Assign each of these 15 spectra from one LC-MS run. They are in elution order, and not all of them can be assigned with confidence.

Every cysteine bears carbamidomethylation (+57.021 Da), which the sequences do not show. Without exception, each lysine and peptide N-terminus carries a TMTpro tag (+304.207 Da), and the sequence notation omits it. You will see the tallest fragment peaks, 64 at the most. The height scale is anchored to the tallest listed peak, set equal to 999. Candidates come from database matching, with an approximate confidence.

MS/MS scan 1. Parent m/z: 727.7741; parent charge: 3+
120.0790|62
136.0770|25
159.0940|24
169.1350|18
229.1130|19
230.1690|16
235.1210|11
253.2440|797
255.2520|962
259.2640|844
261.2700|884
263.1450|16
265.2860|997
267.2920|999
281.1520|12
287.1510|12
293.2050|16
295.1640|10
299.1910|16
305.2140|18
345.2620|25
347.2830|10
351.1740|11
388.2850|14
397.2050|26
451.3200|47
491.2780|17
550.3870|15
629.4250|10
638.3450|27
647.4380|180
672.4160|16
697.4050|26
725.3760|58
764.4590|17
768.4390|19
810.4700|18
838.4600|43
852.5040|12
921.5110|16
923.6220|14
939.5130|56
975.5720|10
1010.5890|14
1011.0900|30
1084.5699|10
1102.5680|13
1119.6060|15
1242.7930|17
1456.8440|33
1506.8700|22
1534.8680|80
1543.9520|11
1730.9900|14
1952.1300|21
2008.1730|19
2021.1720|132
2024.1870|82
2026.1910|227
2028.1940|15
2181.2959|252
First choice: GEFSITYKPVK (0.90)
Intensity explained: 13%
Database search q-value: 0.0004
Annotated peaks: 2181.30 (p); 647.44 (y(3)); 1534.87 (b(8)); 120.08 (imm. F); 725.38 (b(4)); 939.51 (b(6)); 451.32 (y(1)); 838.46 (b(5)); 638.35 (b(3)); 136.08 (imm. Y); 1506.87 (a(8)); 305.21 (cleaved tag); 810.47 (a(5)); 1242.79 (y(5)); 491.28 (b(2)); 550.39 (y(2)); 1730.99 (b(10)); 1102.57 (b(7)); 1543.95 (y(8)); 629.43 (y(3)-H2O)

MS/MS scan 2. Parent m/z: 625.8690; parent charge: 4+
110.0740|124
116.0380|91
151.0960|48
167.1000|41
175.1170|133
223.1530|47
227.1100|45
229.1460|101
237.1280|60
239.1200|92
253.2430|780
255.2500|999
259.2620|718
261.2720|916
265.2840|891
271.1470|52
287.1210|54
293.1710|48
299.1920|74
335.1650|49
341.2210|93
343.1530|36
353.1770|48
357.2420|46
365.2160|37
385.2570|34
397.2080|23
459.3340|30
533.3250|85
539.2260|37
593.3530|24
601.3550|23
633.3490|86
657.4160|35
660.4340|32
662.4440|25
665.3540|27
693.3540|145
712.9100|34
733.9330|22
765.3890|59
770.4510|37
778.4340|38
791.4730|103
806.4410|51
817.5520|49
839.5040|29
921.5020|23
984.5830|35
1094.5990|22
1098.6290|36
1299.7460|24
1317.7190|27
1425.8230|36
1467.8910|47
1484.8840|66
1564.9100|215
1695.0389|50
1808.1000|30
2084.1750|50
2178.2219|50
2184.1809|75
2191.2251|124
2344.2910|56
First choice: LDCILPPTRPTDKPLR (0.90)
Intensity explained: 15%
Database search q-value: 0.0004
Annotated peaks: 1564.91 (y(11)-NH3); 693.35 (b(3)); 175.12 (y(1)); 791.47 (y(11)++); 533.33 (b(2)); 1484.88 (y(10)); 806.44 (b(4)); 1695.04 (y(12)); 817.55 (y(4)); 1098.63 (b(14)-NH3++); 984.58 (y(14)++); 385.26 (y(3)); 1808.10 (y(13)); 839.50 (y(12)-NH3++); 665.35 (a(3)); 733.93 (y(10)-H2O++)

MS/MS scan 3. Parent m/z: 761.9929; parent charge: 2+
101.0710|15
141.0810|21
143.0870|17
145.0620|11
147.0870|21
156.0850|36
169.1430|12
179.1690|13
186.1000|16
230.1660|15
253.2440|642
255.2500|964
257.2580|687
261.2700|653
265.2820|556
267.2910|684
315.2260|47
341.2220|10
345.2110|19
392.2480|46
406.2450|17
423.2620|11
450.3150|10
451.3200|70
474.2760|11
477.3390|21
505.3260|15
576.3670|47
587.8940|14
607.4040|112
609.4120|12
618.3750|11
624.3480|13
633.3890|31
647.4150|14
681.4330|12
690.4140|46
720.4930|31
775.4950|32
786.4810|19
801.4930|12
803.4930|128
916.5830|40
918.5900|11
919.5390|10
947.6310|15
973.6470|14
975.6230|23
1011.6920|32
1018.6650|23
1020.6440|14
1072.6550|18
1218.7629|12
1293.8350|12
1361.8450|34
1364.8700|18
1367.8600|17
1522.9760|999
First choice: SLAGGIIGVK (0.90)
Intensity explained: 26%
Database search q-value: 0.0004
Annotated peaks: 1522.98 (p); 803.49 (b(6)); 607.40 (y(3)); 451.32 (y(1)); 576.37 (b(3)); 392.25 (b(1)); 690.41 (b(5)); 916.58 (b(7)); 775.50 (a(6)); 720.49 (y(4)); 633.39 (b(4)); 1018.67 (y(8)); 477.34 (a(2)); 1072.66 (b(9)); 947.63 (y(7)); 505.33 (b(2))

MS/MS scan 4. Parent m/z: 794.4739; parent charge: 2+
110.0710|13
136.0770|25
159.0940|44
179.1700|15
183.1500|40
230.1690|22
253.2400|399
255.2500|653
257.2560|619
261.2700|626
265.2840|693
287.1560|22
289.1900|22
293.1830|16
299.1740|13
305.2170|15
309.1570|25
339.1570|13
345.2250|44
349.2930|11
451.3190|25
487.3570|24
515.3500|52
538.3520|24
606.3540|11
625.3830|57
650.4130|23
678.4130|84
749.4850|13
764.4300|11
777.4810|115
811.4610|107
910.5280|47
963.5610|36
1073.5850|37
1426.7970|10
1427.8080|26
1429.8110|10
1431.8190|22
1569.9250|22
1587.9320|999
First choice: PIYVWSSK (0.90)
Intensity explained: 34%
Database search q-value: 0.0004
Taxon: Cricetulus griseus
Annotated peaks: 1587.93 (p); 777.48 (b(4)); 811.46 (y(4)); 678.41 (b(3)); 625.38 (y(3)); 515.35 (b(2)); 910.53 (y(5)); 159.09 (imm. W); 1073.59 (y(6)); 963.56 (b(5)); 136.08 (imm. Y); 451.32 (y(1)); 538.35 (y(2)); 487.36 (a(2)); 650.41 (a(3)); 749.49 (a(4))

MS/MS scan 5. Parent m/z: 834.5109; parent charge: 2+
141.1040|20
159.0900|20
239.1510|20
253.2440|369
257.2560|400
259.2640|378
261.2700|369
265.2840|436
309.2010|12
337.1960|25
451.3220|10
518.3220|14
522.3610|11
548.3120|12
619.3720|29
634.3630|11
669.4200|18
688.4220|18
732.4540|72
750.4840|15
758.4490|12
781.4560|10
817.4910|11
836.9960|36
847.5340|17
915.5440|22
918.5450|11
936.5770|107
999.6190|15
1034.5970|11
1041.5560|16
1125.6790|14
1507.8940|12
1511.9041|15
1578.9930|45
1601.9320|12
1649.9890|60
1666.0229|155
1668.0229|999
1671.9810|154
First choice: NVTLPAVFKA (0.70) or something else (0.30)
Annotated peaks: 1668.02 (p); 936.58 (y(6)); 732.45 (b(4)); 1578.99 (b(9)); 619.37 (b(3)); 669.42 (y(3)); 999.62 (b(7)); 750.48 (y(4)-H2O); 518.32 (b(2)); 522.36 (y(2))

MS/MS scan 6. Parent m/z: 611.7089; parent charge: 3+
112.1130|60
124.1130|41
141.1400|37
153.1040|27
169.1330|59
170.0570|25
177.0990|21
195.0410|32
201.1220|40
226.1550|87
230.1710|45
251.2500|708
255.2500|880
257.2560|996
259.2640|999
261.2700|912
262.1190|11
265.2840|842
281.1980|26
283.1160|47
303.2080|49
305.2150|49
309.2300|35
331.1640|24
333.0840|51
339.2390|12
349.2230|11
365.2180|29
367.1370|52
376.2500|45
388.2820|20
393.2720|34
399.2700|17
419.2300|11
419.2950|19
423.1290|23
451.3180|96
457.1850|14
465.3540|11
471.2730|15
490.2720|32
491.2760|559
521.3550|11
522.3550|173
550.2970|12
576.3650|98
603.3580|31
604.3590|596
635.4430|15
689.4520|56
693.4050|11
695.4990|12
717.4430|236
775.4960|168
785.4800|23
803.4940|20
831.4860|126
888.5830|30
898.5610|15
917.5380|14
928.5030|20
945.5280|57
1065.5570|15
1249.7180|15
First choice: ADLINNLGT[Dehydrated]IAK (0.85) or something else (0.15)
Intensity explained: 27%
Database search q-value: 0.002
Annotated peaks: 604.36 (b(3)); 491.28 (b(2)); 717.44 (b(4)); 522.36 (y(2)); 775.50 (y(5)); 831.49 (b(5)); 576.37 (a(3)); 451.32 (y(1)); 945.53 (b(6)); 689.45 (a(4)); 305.22 (cleaved tag); 376.25 (b(1)); 888.58 (y(6)); 803.49 (a(5)); 928.50 (b(6)-NH3); 635.44 (y(3)); 917.54 (a(6))

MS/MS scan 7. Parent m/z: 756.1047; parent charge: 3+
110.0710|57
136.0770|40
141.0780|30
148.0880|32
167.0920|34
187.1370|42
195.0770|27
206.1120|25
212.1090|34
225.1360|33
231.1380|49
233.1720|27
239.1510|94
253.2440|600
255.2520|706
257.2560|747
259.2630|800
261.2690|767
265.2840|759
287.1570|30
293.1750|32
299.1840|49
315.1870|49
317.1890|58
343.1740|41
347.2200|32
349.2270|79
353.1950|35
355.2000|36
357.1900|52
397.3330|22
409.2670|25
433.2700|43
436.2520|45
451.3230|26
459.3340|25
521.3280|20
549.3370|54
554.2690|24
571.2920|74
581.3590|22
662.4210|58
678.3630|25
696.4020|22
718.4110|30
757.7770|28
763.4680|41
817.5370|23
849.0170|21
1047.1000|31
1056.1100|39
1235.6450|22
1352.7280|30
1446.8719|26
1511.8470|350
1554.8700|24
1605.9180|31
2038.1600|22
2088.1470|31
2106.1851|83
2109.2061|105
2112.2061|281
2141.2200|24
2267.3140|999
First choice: unassigned

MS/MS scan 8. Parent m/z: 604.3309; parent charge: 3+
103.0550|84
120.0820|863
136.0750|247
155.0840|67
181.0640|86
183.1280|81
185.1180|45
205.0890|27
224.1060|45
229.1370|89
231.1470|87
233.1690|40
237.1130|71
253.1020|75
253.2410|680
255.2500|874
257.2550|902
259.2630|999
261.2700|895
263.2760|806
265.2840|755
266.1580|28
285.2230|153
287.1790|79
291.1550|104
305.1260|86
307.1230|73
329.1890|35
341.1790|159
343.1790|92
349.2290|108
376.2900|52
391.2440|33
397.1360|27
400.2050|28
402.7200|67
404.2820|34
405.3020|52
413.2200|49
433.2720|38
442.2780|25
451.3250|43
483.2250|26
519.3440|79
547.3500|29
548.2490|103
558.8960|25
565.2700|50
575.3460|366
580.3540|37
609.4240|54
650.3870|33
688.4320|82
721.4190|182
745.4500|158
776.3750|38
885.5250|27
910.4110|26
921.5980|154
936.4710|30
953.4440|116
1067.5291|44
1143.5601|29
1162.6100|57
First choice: VGNLGLAT[Dehydrated]SFFNER (0.25) or VGNLGLATS[Dehydrated]FFNER (0.15) or something else (0.60)
Too few site-determining ions to place the modification firmly.
Annotated peaks for the first candidate: 120.08 (imm. F); 575.35 (b(3)); 745.45 (b(5)); 953.44 (y(8)); 548.25 (y(4)-NH3); 688.43 (b(4)); 376.29 (a(1)); 565.27 (y(4)); 404.28 (b(1)); 547.35 (a(3))

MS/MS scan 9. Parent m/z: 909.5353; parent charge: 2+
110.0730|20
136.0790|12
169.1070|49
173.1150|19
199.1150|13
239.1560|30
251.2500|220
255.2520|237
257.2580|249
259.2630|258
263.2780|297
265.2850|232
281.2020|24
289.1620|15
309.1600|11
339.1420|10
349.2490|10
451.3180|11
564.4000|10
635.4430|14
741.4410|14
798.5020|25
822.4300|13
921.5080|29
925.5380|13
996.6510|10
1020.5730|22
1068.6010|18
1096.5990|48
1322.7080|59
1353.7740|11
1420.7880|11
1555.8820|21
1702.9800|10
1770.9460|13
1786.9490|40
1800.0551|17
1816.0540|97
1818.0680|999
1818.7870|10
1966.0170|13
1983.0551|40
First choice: VTAMDVVYALK (0.90)
Intensity explained: 35%
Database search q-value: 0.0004
Annotated peaks: 1818.07 (p); 921.51 (b(6)); 798.50 (y(4)); 1020.57 (b(7)); 635.44 (y(3)); 822.43 (b(5)); 451.32 (y(1)); 564.40 (y(2)); 996.65 (y(6))

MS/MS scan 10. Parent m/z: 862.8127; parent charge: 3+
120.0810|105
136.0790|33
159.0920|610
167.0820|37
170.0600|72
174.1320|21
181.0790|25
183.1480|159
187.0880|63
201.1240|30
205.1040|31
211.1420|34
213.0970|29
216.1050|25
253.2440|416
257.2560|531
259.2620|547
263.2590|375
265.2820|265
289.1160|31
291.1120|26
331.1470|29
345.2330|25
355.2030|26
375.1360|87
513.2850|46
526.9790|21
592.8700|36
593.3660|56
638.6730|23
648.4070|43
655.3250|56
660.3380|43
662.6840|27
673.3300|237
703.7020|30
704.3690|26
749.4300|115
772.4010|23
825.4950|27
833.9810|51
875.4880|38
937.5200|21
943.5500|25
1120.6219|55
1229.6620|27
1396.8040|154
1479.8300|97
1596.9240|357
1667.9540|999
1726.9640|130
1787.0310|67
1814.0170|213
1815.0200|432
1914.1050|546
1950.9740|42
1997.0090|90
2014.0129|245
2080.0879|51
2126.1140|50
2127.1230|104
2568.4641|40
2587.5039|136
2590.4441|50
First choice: KIGYNPDTVAFVPISGWN (0.85) or something else (0.15)
Intensity explained: 48%
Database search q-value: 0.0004
Annotated peaks: 1667.95 (b(10)); 159.09 (imm. W); 1914.11 (b(12)); 1815.02 (b(11)); 1596.92 (b(9)); 673.33 (y(6)); 183.15 (internal-PI-CO); 1396.80 (b(7)); 749.43 (b(8)++); 120.08 (imm. F); 1479.83 (b(8)-H2O); 1787.03 (a(11)); 655.33 (y(6)-H2O); 592.87 (b(5)++); 211.14 (internal-PI); 201.12 (internal-TV); 825.50 (b(10)-H2O++); 772.40 (y(7))

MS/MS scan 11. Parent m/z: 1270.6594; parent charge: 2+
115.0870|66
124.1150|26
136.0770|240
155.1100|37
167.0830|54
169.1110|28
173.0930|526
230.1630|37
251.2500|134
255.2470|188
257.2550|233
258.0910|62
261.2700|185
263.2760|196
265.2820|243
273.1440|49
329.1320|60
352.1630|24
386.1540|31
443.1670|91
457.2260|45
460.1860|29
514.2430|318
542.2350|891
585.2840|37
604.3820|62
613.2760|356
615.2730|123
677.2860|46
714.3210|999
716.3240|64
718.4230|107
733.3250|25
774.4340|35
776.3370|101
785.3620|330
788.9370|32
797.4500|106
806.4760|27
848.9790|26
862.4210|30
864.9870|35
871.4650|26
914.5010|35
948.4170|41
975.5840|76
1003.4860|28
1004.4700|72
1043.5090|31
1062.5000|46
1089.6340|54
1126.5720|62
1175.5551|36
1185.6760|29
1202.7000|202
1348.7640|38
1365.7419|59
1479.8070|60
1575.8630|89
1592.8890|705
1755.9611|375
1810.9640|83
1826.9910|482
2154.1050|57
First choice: IVSNSGLNIYNLYAPCAGGVPG (0.90)
Intensity explained: 59%
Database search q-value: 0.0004
Annotated peaks: 714.32 (y(8)); 542.24 (internal-PCAGGV); 1592.89 (b(12)); 173.09 (y(2)); 1826.99 (b(14)); 1755.96 (b(13)); 785.36 (y(9)); 136.08 (imm. Y); 1202.70 (b(9)); 443.17 (internal-PCAGG); 1575.86 (b(12)-NH3); 975.58 (b(7)); 258.09 (internal-PC); 1479.81 (b(11)); 1089.63 (b(8)); 948.42 (y(10)); 1348.76 (b(10)-NH3); 1175.56 (y(12)); 1185.68 (b(9)-NH3)

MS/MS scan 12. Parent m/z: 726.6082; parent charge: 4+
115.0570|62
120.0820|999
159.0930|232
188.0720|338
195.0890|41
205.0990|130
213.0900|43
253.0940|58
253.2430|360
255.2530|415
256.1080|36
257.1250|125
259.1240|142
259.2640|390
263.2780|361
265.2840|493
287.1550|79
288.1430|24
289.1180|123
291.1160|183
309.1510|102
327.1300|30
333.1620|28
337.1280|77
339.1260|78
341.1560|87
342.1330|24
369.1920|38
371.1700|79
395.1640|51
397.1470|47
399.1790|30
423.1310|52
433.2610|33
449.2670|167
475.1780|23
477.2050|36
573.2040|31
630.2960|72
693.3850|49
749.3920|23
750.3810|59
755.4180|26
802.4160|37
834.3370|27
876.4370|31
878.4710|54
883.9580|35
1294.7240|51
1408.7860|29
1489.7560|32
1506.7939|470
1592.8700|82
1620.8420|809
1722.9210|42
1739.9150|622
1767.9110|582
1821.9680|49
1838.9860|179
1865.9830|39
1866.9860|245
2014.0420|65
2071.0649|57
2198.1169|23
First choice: SGPFGQIFRPDNFVFGQSGAGNNW (0.90)
Intensity explained: 51%
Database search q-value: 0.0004
Annotated peaks: 120.08 (imm. F); 1620.84 (b(12)); 1739.92 (a(13)); 1767.91 (b(13)); 1506.79 (b(11)); 1866.99 (b(14)); 159.09 (imm. W); 1838.99 (a(14)); 449.27 (b(2)); 205.10 (y(1)); 2014.04 (b(15)); 2071.06 (b(16)); 878.47 (b(6)); 1294.72 (b(9)); 693.39 (b(4)); 802.42 (b(12)-NH3++); 1489.76 (b(11)-NH3); 327.13 (internal-PDN)

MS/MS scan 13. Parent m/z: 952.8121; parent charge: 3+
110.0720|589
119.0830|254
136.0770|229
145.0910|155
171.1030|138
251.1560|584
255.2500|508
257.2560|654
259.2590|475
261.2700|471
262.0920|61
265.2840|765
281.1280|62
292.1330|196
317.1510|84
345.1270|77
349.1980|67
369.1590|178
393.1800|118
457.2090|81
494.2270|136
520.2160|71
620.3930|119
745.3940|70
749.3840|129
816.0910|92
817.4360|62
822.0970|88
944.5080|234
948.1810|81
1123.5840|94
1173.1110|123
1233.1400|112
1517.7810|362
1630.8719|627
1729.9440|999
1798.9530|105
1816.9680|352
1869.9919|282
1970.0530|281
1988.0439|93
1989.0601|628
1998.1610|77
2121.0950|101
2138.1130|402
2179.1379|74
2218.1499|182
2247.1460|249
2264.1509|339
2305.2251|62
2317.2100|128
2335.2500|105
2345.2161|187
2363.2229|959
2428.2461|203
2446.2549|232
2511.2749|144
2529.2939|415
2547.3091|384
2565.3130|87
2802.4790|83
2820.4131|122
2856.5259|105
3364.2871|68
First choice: LTTPTYGDLNHLVSATMSGVTTCL (0.75) or something else (0.25)
Annotated peaks: 1729.94 (b(13)); 2363.22 (b(20)); 1989.06 (b(16)); 1630.87 (b(12)); 110.07 (imm. H); 2547.31 (b(22)-H2O); 1517.78 (b(11)); 1816.97 (b(14)); 2264.15 (b(19)); 1869.99 (b(15)-H2O); 944.51 (b(15)++); 2446.25 (b(21)-H2O); 136.08 (imm. Y); 292.13 (y(2)); 2345.22 (b(20)-H2O); 494.23 (y(4)); 1173.11 (b(20)-H2O++); 620.39 (b(3)); 393.18 (y(3)); 1798.95 (b(14)-H2O); 1123.58 (b(19)-H2O++); 2565.31 (b(22))

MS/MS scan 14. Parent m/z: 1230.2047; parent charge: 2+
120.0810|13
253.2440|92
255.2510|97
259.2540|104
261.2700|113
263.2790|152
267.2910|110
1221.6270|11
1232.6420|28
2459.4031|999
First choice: VQAFDSLLASPVAEYLK (0.60) or something else (0.40)
Annotated peaks: 2459.40 (p); 120.08 (imm. F)

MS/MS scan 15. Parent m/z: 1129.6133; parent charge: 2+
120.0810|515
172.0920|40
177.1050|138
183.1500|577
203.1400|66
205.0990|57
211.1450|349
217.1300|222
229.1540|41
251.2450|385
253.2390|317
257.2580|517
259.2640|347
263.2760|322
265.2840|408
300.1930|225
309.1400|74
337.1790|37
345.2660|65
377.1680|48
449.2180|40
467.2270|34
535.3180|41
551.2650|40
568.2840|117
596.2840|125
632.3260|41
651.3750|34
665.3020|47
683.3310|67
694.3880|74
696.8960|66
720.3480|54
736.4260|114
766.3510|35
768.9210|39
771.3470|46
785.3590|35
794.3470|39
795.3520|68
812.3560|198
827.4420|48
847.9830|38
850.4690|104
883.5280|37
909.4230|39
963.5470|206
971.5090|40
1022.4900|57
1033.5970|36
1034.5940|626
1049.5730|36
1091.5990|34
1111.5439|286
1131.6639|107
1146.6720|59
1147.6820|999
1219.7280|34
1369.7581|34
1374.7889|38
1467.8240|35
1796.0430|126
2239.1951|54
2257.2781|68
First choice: NGFLNLALPFFGFSEPLA (0.80) or something else (0.20)
Annotated peaks: 1147.68 (b(8)); 1034.59 (b(7)); 120.08 (imm. F); 1111.54 (y(10)); 300.19 (y(3)); 963.55 (b(6)); 596.28 (internal-PFFGF); 736.43 (b(4)); 850.47 (b(5)); 203.14 (y(2)); 720.35 (y(7)); 449.22 (internal-PFFG); 1374.79 (b(10)-NH3)

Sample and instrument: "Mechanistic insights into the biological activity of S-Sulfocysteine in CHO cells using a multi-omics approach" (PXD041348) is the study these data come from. organism=Cricetulus griseus. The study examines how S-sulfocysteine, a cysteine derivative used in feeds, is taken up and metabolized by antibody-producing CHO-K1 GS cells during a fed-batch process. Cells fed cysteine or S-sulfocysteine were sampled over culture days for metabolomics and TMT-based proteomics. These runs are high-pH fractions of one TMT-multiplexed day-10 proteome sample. Conditions of this sample: run type: fraction series; strain: CHO-K1 GS; material: cells; extract: tryptic peptides, high pH reversed-phase fraction; fraction: fraction 4. Enzyme used for proteolysis: trypsin. Measurements were performed with timsTOF Pro as the instrument.